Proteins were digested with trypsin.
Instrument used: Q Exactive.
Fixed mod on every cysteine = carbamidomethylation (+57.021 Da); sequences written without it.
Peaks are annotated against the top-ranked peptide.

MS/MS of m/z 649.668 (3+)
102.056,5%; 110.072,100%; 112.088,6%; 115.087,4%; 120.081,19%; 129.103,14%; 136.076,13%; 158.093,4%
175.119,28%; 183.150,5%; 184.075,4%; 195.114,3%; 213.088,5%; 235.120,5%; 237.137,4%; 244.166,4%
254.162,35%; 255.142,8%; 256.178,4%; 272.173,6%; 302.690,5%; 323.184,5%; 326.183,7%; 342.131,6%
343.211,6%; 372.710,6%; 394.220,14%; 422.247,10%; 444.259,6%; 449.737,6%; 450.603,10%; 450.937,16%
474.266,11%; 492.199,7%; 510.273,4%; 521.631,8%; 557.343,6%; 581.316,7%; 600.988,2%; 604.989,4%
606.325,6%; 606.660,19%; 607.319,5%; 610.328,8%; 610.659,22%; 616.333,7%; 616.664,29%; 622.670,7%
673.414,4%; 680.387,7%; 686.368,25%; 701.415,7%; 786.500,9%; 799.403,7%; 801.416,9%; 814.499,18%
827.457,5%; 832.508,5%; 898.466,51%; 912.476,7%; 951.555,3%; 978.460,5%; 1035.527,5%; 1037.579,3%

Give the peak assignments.
y1 175.119, y3 343.211, y4 444.259, y5 557.343, y7 801.416, y8 898.466, y8++ 449.737, y9 1035.527, b2 254.162, b4 492.199, b8 912.476, y1-NH3 158.093, y3-NH3 326.183, b2-NH3 237.137, b3-H3PO4 323.184, b4-H3PO4 394.220, b7-H3PO4 701.415, b8-H3PO4 814.499, b9-H3PO4 951.555, int(PP) 195.114, int(PD) 213.088, int(HP) 235.120, int(PDE) 342.131, immonium E 102.056, immonium H 110.072, immonium R-NH3 112.088

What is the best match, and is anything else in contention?
RPS(+79.97)APPILHPDELTPAR [0.99]